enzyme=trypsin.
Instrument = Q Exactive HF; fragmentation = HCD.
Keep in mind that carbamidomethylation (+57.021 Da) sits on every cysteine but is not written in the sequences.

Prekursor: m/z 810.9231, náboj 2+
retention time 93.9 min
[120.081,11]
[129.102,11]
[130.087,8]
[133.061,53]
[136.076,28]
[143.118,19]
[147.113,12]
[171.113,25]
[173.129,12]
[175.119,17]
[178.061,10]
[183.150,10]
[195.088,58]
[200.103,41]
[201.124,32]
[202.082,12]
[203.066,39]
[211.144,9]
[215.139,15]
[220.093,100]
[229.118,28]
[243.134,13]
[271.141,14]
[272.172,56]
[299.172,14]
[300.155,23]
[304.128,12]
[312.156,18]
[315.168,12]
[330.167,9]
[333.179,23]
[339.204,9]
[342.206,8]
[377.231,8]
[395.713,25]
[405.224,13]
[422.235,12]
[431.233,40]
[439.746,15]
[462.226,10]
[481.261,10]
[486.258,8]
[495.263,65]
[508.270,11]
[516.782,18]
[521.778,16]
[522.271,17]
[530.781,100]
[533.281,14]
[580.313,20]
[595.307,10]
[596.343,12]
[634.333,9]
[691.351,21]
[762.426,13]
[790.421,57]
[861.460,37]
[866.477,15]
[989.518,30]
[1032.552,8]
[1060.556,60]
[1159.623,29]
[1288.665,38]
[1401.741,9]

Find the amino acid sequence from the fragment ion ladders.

Precursor at m/z 810.9231 and 2+, hence neutral mass 1619.832 Da.

The y ions, taken from the C-terminus, build up from water plus a proton (19.018):
y1 133.061: +114.043 = N
y2 220.093: +87.032 = S
y3 333.179: +113.086 = L/I
Gap from the last y ion to MH+: 1287.66 = a gap, not read here

In the b series, reading runs from the N-terminus and begins at a proton (1.007):
b2 195.088: +194.081 = a gap, perhaps G + H
b4 405.224: +210.136 = a gap, perhaps L/I + P
b? 533.281: +128.057 = a gap, perhaps Q, or A + G
b? 634.333: +101.052 = T
b? 691.351: +57.018 = G
b? 790.421: +99.070 = V
b? 861.460: +71.039 = A
b? 989.518: +128.058 = Q
b? 1060.556: +71.038 = A
b? 1159.623: +99.067 = V
b? 1288.665: +129.042 = E
b? 1401.741: +113.076 = L/I
From the end of the b ladder to the whole peptide (MH+, less water): 201.09 = a gap, perhaps N + S

Result: [gap 194.081][gap 210.136][gap 128.057]TGVAQAVELSN, incomplete where a mass is shown. Read L as L or I.

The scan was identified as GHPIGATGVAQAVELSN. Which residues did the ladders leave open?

GH weighs 194.080, for the gap of 194.081.
PI weighs 210.137, for the gap of 210.136.
GA weighs 128.059, for the gap of 128.057.
Whole peptide: calculated 1619.827 Da, measured 1619.832.

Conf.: 99%
Fragment matches:
- 133.061: y1
- 143.118: int IG-28
- 171.113: int IG
- 173.129: int LS-28
- 183.150: int PI-28
- 195.088: b2
- 200.103: int AQ
- 201.124: int LS
- 202.082: y2-18
- 203.066: y2-17
- 211.144: int PI
- 215.139: int EL-28
- 220.093: y2
- 229.118: int VE
- 243.134: int EL
- 271.141: int AQA
- 299.172: int VAQ
- 300.155: int AVE
- 312.156: int ELS-18
- 315.168: y3-18
- 330.167: int ELS
- 333.179: y3
- 339.204: int PIGA
- 377.231: a4
- 395.713: b9^2+
- 405.224: b4
- 431.233: b10^2+
- 486.258: b11-18^2+
- 495.263: b11^2+
- 521.778: b12-18^2+
- 522.271: b12-17^2+
- 530.781: b12^2+
- 533.281: b6
- 580.313: b13^2+
- 634.333: b7
- 691.351: b8
- 762.426: a9
- 790.421: b9
- 861.460: b10
- 989.518: b11
- 1060.556: b12
- 1159.623: b13
- 1288.665: b14
- 1401.741: b15